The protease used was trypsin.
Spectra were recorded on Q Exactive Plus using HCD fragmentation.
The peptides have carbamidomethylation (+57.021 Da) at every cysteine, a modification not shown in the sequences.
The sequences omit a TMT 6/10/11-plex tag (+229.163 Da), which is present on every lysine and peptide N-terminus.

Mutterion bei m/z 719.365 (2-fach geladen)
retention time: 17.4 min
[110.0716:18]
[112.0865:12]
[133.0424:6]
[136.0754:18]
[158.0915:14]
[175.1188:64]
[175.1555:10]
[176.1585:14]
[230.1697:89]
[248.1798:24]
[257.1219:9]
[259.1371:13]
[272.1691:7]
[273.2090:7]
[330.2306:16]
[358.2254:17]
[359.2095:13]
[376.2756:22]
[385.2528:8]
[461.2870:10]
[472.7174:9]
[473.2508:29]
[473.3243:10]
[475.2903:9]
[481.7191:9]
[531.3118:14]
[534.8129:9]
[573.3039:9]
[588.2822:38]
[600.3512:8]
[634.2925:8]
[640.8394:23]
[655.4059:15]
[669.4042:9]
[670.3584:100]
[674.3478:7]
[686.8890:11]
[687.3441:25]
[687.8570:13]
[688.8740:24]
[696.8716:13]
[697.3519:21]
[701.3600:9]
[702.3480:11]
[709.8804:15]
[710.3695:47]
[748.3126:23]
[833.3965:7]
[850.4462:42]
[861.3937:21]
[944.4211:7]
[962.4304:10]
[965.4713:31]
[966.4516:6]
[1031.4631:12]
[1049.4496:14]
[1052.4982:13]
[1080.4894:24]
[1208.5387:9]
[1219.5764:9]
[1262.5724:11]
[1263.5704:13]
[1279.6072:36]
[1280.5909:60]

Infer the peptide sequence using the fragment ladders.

Neutral mass 1436.715 Da (precursor m/z 719.365, 2+).

y ladder, read from the C-terminal end, beginning with water plus a proton (19.018):
y1 175.1188: +156.1010 = R
y? 850.4462: +675.3274 = a stretch of undetermined residues
y? 965.4713: +115.0251 = D
y? 1080.4894: +115.0181 = D
From the last y ion to the whole peptide (MH+): 357.23 = Q with the terminal +229.16

b series, reading in from the N-terminus, initial value a proton (1.007):
b1 358.2254: +357.2181 = Q with the terminal +229.16
b2 473.2508: +115.0254 = D
b3 588.2822: +115.0314 = D
b4 748.3126: +160.0304 = C(+57.02)
b5 861.3937: +113.0811 = L/I
b6 962.4304: +101.0367 = T

Between the cleavages of b 962.4304 and y 175.1188, by the precursor mass: 301.18 = a stretch of undetermined residues

These singly charged ions give only part of the sequence: QDDCLT[301.18 Da]R. Each L may be isoleucine.

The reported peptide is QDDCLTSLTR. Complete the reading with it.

301.18 Da is SLT, whose residues add up to 301.164.
The peptide's calculated mass is 1436.713 Da.

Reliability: almost certain
Identified fragments:
ion	m/z
Imm-R-NH3	112.09
Imm-C(cam)	133.04
y1-NH3	158.09
y1	175.12
whole tag	230.17
y2-NH3	259.14
a1	330.23
b1	358.23
b2	473.25
b3	588.28
parent-H2O²⁺	710.37
b4	748.31
a5	833.40
y7	850.45
b5	861.39
b6-H2O	944.42
b6	962.43
y8	965.47
b7-H2O	1031.46
y9	1080.49